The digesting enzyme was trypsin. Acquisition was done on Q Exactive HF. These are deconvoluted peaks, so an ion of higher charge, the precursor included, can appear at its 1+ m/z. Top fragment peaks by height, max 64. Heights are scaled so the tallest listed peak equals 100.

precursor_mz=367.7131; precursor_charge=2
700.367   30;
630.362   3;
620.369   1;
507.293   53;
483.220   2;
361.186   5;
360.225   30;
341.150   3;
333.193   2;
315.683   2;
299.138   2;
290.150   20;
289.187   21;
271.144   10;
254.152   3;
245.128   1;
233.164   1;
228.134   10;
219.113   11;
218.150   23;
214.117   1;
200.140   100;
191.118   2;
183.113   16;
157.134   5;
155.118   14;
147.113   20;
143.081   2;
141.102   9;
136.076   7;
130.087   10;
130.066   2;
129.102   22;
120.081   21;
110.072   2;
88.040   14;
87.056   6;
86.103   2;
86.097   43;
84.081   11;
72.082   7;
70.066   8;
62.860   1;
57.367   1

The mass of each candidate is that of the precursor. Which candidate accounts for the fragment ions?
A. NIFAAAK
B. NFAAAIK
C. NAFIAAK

The answer is A.

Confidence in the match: firm, 99%
Matched peaks:
147.113,y1
218.150,y2
289.187,y3
360.225,y4
507.293,y5
254.152,y5++
228.134,b2
129.102,y1-H2O
130.087,y1-NH3
87.056,a1
200.140,a2
143.081,int. AA
191.118,int. FA-CO
214.117,int. AAA
219.113,int. FA
290.150,int. FAA
361.186,int. FAAA
84.081,imm. K-NH3
86.097,imm. L/I
120.081,imm. F